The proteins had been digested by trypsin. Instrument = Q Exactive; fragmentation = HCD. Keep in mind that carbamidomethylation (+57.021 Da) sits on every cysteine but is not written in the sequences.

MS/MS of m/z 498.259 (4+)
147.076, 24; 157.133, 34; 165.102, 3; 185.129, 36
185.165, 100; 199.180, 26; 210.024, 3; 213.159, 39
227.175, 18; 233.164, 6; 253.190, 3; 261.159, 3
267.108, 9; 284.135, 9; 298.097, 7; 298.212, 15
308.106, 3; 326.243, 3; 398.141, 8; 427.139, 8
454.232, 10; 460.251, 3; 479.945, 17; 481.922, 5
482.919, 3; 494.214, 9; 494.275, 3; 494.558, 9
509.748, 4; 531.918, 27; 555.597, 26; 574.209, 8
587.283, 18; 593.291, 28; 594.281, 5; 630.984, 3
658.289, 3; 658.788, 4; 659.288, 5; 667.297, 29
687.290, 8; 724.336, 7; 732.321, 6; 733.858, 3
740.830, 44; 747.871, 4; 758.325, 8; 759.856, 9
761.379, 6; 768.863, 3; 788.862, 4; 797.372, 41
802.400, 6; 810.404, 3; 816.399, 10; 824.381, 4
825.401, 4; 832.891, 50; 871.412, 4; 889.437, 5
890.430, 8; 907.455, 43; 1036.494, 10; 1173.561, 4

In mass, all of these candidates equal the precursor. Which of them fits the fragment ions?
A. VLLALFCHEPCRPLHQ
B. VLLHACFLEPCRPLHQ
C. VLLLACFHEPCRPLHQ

Final answer: A, VLLALFCHEPCRPLHQ. Looking at matched b and y ions, we get 20 for A, 14 for B and 17 for C.

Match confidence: 0.99
Ion assignments: a2 (185.165) | y13++ (832.891) | y11++ (740.830) | y7 (907.455) | y12++ (797.372) | b2 (213.159) | int. LA (185.129) | int. LA-CO (157.133) | y10++ (667.297) | y14+++ (593.291) | y12+++ (531.918) | int. LL-CO (199.180) | y13+++ (555.597) | y1 (147.076) | int. LL (227.175) | y9++ (587.283) | int. LLA (298.212) | y8 (1036.494) | y7++ (454.232) | y2-NH3 (267.108) | y2 (284.135) | y7-NH3 (890.430) | int. FCHE (574.209) | int. CHE (427.139) | int. CH (298.097) | int. LF-CO (233.164) | y11-NH3++ (732.321) | y14++ (889.437) | y10-NH3++ M+1 (659.288) | y9 (1173.561) | y10-NH3++ (658.788) | y8-H2O++ (509.748) | y12-NH3++ (788.862) | y13-NH3++ (824.381) | y4 (494.275) | y15+++ (630.984) | b3 (326.243) | int. FC (308.106) | y6 (810.404) | int. LF (261.159) | y10-H2O++ (658.289)